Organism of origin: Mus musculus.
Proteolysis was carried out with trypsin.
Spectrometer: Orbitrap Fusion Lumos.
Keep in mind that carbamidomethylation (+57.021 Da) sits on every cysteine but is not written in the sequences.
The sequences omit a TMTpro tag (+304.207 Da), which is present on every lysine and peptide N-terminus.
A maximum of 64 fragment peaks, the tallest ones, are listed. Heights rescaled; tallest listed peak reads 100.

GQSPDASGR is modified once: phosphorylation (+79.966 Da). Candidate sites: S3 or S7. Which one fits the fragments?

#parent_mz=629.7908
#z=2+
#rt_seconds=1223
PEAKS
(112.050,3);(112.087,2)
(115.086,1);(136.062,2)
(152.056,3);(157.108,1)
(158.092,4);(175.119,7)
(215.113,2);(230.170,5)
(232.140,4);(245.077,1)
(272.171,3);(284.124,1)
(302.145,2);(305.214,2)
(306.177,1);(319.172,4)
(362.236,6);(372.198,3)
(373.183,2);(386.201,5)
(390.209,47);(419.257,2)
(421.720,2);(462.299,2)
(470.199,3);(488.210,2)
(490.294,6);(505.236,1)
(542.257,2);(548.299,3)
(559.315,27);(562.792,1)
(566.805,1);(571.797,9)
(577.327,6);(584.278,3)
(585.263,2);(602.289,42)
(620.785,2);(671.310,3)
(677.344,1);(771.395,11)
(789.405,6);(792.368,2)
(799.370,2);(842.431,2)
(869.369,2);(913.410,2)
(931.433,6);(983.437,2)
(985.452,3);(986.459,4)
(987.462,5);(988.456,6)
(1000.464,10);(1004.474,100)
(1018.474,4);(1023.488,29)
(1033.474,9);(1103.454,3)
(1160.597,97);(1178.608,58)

GQS(ph)PDASGR, with S3 as the site. A modification at S3 accounts for y3+ at 319.172, y4+ at 390.209 and y6+ at 602.289, whereas one at S7 does not.

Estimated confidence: secure, 99%
Explained peaks:
- imm(R-NH3), 112.087
- y1-H2O+, 157.108
- y1-NH3+, 158.092
- y1+, 175.119
- y2-NH3+, 215.113
- y2+, 232.140
- internal PDA, 284.124
- y3-NH3+, 302.145
- whole tag, 305.214
- y3+, 319.172
- b1+, 362.236
- y4-H2O+, 372.198
- y4-NH3+, 373.183
- y4+, 390.209
- a2+, 462.299
- y5-NH3+, 488.210
- b2+, 490.294
- y5+, 505.236
- b3-H3PO4+, 559.315
- y6-H2O+, 584.278
- y6-NH3+, 585.263
- y6+, 602.289
- prec-H2O++, 620.785
- y7-H3PO4+, 671.310
- b5-H3PO4+, 771.395
- y8-H3PO4+, 799.370
- b6-H3PO4+, 842.431
- b5+, 869.369